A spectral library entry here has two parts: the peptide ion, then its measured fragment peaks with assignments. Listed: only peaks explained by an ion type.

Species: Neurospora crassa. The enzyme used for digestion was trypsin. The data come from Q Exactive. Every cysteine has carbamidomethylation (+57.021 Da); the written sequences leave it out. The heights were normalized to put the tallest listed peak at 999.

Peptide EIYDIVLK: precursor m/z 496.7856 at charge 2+
102.056 71 a1
129.103 266 y1-H2O
130.087 167 y1-NH3
136.076 999 Imm-Y
147.113 290 y1
185.165 115 int(IV-CO)
201.124 127 int(DI-CO)
213.160 110 int(IV)
215.139 537 a2
225.123 61 b2-H2O
229.119 167 int(DI)
242.186 52 y2-H2O
243.134 62 b2
251.102 56 int(YD-CO)
260.197 383 y2
279.098 290 int(YD)
328.187 174 int(DIV)
359.266 181 y3
388.188 39 b3-H2O
392.182 297 int(IYD)
441.269 33 int(DIVL)
472.350 168 y4
491.252 89 int(YDIV)
503.213 67 b4-H2O
505.268 28 int(IYDI)
587.378 228 y5
750.438 193 y6
Probability: 99%